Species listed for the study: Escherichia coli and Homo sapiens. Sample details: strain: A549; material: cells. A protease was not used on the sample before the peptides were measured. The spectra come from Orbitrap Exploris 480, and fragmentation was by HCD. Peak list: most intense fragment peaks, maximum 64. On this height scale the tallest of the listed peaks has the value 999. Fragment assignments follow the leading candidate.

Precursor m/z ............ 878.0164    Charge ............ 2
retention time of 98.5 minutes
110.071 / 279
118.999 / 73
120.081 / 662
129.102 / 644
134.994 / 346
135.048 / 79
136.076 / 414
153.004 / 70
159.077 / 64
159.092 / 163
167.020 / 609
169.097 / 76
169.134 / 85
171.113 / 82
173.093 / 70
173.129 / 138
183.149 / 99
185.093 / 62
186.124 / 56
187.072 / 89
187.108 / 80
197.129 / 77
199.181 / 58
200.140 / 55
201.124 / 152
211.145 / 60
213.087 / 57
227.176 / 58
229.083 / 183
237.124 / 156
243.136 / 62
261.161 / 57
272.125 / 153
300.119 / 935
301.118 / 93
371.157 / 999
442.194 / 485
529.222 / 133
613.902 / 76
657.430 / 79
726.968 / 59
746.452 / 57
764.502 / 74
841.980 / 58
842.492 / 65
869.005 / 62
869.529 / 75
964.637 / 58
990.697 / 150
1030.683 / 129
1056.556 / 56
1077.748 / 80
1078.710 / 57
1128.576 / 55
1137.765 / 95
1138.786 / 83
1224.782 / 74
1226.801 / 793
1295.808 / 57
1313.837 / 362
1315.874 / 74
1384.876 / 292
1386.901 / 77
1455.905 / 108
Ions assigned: 371.157 b_4, 300.119 b_3, 1226.801 y_11, 120.081 imm F, 442.194 b_5, 1313.837 y_12, 1384.876 y_13, 229.083 b_2, 237.124 y_2, 272.125 a_3, 529.222 b_6, 1030.683 y_9, 1455.905 y_14, 187.072 int. DA, 169.134 int. PV-CO, 197.129 int. PV, 613.902 y_11++, 159.077 int. AS, 185.093 int. SP, 869.005 parent-H2O++, 227.176 int. LL, 199.181 int. LL-CO, 1295.808 y_12-H2O, 261.161 int. LF, 186.124 int. GK
Sequences that fit: {"(+42.01)-ADAAASPVGKRLLLLFA": "90%"}
PTMs: acetylation on the N-terminus; Calculated mass: 1754.0091 Da; Bond coverage: 7 of 16; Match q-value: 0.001; Source protein: Lysine-specific demethylase 3B (KDM3B, Q7LBC6); Species: Homo sapiens; Neutral mass: 1754.018 Da; Stretches of unproven order: A1-D2, P7-V8, G9-L15, F16-A17